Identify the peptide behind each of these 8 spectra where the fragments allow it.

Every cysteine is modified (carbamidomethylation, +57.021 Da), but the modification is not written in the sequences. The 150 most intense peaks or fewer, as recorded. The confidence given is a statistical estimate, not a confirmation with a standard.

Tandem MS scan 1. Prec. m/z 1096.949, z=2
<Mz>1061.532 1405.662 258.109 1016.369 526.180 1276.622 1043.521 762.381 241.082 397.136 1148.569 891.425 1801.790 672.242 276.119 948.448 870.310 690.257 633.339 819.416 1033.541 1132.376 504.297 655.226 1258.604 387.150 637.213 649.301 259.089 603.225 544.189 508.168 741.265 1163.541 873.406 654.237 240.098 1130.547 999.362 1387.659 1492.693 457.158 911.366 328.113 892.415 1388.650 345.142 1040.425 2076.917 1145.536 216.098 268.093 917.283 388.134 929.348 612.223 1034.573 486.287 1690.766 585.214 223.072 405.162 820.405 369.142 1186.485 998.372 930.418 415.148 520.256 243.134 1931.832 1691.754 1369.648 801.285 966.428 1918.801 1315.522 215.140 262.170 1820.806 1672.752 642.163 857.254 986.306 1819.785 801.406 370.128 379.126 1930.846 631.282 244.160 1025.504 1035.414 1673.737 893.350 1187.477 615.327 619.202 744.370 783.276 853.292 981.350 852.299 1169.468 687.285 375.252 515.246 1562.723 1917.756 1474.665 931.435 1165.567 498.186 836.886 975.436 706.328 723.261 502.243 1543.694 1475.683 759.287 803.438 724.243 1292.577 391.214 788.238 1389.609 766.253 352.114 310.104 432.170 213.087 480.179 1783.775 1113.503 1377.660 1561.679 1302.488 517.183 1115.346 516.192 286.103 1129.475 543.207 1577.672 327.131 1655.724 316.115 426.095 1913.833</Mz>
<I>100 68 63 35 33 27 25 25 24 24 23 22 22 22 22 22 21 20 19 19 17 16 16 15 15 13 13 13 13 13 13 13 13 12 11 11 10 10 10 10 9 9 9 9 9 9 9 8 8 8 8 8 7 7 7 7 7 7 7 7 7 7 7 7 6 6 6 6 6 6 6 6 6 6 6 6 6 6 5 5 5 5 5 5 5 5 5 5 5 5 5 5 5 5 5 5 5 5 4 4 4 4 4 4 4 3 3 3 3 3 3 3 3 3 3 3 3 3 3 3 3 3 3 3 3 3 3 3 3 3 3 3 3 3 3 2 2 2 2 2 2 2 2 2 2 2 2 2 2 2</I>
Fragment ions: none
Match: not identified

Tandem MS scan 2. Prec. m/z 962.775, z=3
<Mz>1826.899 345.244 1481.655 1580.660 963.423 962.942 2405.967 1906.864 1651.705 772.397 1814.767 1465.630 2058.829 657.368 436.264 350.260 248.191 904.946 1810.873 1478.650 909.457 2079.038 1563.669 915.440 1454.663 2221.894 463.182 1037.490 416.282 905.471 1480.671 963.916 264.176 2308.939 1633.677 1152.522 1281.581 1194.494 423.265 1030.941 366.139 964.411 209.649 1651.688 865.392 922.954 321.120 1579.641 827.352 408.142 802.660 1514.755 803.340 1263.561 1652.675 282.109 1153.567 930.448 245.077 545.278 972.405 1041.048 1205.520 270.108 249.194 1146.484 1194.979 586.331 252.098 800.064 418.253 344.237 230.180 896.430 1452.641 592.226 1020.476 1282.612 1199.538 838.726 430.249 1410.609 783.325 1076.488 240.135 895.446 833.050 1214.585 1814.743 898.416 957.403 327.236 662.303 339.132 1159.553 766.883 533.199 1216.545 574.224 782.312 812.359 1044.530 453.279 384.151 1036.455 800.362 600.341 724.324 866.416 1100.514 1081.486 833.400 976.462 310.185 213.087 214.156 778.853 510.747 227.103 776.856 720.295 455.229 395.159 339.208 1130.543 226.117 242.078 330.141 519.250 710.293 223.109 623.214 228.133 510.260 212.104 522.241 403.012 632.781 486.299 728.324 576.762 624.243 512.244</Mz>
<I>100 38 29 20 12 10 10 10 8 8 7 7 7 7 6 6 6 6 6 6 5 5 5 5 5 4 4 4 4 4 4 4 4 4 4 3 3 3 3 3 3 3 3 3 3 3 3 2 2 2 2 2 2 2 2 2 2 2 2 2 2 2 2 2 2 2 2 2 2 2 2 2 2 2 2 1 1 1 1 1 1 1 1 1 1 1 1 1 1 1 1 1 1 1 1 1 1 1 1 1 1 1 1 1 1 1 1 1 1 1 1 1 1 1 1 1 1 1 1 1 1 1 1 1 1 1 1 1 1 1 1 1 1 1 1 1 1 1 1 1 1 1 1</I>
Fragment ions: none
Match: no reliable match

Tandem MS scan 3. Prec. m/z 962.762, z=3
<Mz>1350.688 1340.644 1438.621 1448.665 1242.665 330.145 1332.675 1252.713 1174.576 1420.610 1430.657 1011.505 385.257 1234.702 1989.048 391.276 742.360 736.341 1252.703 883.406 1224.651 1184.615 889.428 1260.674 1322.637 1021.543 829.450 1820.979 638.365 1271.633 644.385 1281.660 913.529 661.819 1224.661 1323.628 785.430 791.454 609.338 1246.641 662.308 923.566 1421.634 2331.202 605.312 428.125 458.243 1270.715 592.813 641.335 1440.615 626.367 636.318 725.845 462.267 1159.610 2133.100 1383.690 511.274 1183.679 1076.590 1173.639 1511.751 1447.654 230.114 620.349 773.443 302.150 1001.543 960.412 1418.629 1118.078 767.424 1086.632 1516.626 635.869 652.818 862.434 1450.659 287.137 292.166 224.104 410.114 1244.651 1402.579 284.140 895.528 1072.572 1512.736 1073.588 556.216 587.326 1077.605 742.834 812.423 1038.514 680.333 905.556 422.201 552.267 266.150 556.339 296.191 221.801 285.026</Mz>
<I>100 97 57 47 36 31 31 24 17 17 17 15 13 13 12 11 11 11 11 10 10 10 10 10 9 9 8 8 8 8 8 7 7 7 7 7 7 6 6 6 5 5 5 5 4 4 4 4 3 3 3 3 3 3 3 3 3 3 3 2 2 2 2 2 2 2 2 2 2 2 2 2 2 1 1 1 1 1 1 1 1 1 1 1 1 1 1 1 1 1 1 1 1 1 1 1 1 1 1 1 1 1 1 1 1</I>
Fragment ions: none
Match: not identified

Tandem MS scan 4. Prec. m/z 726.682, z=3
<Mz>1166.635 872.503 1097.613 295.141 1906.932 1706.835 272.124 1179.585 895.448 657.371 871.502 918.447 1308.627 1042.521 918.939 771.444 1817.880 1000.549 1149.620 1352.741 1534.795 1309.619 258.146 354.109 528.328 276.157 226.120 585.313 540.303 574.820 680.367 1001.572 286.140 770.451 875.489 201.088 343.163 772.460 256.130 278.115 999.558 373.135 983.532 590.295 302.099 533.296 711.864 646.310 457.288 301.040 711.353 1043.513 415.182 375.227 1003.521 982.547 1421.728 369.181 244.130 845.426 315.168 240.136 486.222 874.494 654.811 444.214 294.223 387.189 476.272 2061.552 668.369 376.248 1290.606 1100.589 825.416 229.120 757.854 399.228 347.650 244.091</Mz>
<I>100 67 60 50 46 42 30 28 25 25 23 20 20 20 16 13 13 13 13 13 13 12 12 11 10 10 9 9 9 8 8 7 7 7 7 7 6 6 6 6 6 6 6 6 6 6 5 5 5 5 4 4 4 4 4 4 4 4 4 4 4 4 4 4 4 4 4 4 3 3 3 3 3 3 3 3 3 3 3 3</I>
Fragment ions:
- y2, 276.16
- y3, 375.23
- y4, 476.27
- y5, 533.30
- y6, 680.37
- y8, 895.45
- y9, 1042.52
- y10, 1179.59
- y10^2, 590.30
- y11, 1308.63
- y11^2, 654.81
- y12, 1421.73
- y12^2, 711.35
- y13, 1534.80
- y14^2, 825.42
- y15, 1706.84
- y16^2, 918.45
- y17, 1906.93
- b3, 272.12
- b4, 343.16
- y2-H2O, 258.15
- y11-H2O, 1290.61
- y11-NH3^2, 646.31
- y15-NH3^2, 845.43
- y16-H2O, 1817.88
- a3, 244.13
- a4, 315.17
- int(DVA), 286.14
- int(EGD), 302.10
- int(AEGD), 373.14
- int(GTVE), 387.19
- int(GDLI), 399.23
- int(DVAE), 415.18
Match: GDVAEGDLIEHFSQFGTVEK
Confidence: high, 99%

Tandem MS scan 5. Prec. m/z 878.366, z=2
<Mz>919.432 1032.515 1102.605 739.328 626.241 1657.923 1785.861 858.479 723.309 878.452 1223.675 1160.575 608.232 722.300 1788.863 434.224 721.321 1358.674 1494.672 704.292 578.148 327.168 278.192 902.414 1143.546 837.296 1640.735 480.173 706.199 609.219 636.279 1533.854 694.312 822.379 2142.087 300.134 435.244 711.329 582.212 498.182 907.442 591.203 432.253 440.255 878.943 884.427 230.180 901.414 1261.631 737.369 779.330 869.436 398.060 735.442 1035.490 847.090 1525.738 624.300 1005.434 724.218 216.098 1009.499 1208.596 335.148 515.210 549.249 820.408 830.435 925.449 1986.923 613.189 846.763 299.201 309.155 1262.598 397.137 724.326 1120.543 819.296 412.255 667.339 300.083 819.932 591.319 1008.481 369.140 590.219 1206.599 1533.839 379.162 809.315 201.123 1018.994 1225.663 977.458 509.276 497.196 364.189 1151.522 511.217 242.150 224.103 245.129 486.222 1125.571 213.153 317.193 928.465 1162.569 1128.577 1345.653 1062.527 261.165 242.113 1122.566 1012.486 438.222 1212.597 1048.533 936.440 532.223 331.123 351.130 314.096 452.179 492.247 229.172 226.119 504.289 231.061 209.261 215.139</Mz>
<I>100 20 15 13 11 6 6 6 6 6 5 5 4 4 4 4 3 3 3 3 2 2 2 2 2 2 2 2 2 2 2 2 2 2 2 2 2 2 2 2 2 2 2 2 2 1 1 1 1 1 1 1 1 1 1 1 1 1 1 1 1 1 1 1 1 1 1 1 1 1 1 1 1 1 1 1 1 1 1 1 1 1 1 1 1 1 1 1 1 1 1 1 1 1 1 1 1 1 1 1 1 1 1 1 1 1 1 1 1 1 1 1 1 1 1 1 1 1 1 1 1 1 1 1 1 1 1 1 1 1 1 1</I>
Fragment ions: none
Match: unknown

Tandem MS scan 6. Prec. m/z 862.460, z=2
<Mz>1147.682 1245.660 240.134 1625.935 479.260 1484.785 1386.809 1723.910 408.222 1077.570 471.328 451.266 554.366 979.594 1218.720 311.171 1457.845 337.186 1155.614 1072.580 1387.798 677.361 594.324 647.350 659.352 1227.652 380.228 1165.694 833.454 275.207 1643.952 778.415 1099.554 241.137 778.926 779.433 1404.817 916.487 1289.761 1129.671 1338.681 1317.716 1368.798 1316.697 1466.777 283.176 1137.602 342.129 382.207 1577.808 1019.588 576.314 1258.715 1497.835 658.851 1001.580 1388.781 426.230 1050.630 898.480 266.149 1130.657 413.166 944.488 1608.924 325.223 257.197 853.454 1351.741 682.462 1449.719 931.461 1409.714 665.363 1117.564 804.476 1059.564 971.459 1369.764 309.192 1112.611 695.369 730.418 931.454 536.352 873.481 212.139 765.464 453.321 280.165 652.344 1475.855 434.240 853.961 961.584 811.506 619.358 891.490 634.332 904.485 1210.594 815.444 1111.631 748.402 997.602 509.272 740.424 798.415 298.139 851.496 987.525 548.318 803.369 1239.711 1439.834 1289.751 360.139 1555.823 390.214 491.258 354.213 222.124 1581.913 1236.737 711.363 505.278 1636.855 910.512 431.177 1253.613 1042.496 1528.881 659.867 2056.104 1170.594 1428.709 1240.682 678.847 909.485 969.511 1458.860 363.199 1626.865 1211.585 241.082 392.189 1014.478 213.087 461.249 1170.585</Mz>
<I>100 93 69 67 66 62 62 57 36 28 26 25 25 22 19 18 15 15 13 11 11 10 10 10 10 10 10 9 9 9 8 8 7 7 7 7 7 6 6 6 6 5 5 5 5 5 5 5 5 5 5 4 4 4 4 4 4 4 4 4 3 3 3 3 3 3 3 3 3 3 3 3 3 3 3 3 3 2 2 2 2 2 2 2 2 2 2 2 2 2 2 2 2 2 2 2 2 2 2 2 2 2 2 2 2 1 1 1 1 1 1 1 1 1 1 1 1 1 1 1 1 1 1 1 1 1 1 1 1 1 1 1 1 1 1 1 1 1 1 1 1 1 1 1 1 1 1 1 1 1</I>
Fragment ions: none
Match: none found

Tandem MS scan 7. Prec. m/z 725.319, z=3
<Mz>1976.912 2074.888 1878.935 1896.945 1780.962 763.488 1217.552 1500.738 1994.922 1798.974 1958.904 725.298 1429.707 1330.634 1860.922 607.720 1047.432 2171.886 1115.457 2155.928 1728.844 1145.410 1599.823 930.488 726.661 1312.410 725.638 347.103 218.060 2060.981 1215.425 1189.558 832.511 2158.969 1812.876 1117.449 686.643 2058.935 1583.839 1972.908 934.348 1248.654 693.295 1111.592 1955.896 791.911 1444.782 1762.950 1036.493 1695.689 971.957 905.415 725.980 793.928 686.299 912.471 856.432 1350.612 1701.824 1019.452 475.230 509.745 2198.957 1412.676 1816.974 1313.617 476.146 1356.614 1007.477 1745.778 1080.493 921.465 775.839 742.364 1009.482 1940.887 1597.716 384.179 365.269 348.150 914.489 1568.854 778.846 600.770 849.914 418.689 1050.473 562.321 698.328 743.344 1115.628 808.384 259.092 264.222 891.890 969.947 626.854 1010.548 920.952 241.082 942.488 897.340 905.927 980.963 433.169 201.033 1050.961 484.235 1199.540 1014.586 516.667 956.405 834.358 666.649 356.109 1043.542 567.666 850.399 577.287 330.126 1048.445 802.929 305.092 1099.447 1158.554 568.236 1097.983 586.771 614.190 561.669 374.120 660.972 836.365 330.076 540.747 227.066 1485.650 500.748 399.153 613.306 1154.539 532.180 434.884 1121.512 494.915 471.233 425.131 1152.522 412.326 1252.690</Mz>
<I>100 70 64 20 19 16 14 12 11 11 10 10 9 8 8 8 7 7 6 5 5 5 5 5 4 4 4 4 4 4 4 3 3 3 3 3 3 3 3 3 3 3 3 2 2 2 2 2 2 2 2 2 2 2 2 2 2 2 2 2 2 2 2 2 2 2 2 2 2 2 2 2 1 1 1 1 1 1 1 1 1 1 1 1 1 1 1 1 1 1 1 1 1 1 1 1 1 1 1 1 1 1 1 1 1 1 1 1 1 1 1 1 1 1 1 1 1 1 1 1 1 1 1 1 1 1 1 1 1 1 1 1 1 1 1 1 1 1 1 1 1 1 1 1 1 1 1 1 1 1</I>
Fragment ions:
- y5, 562.32
- y9, 1010.55
- y10, 1111.59
- y11, 1248.65
- y13, 1444.78
- y15^2, 849.91
- y18^2, 1007.48
- b2, 218.06
- b3, 347.10
- b4, 476.15
- b9^2, 532.18
- y16-H2O^2, 905.42
- y17-H2O^2, 969.95
Match: CGEESS[+79.9663]PVHTSTFLSNTLK
Confidence: low, 55%
Other contenders: CGEES[+79.9663]SPVHTSTFLSNTLK (very low, 25%)
The fragments leave the site open.

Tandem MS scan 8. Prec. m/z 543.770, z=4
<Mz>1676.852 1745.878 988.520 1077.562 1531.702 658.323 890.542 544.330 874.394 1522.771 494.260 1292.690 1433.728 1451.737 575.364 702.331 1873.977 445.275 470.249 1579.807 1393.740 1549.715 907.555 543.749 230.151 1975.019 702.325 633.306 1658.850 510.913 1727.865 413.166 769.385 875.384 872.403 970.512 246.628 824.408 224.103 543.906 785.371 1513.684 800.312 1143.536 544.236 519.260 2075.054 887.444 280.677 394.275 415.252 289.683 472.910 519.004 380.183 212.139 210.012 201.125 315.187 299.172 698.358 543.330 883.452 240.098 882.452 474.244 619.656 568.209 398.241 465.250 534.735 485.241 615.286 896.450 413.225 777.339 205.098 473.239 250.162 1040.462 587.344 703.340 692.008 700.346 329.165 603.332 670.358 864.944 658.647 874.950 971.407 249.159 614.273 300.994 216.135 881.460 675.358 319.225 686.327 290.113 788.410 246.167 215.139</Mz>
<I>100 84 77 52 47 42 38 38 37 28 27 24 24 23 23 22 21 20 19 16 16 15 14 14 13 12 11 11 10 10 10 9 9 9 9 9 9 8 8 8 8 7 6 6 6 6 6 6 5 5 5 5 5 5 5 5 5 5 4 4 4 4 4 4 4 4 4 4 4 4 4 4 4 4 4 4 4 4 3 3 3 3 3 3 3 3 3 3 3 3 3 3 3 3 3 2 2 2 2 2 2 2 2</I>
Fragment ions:
- y8, 824.41
- y10, 1077.56
- y11^2, 603.33
- y12, 1292.69
- y13, 1393.74
- y13^3, 465.25
- y14, 1522.77
- y15, 1579.81
- y16, 1676.85
- y17^3, 615.29
- y19^4, 519.00
- b2, 201.13
- y16-H2O, 1658.85
- y17-H3PO4, 1745.88
- y18-H3PO4, 1873.98
- y19-H3PO4, 1975.02
- b4-H3PO4, 398.24
- b4-NH3^2, 240.10
- y19^4 iso1, 519.26
Match: VTKS[+79.9663]PGETSKPRPFAGGGYR
Confidence: fairly high, 90%

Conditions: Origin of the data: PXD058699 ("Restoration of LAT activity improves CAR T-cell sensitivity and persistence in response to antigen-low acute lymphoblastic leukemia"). Taxonomy: Homo sapiens. Digestion was done with trypsin. These spectra were measured on Q Exactive HF-X. Processing: isotope clusters collapsed and converted to charge 1; other peaks left as measured.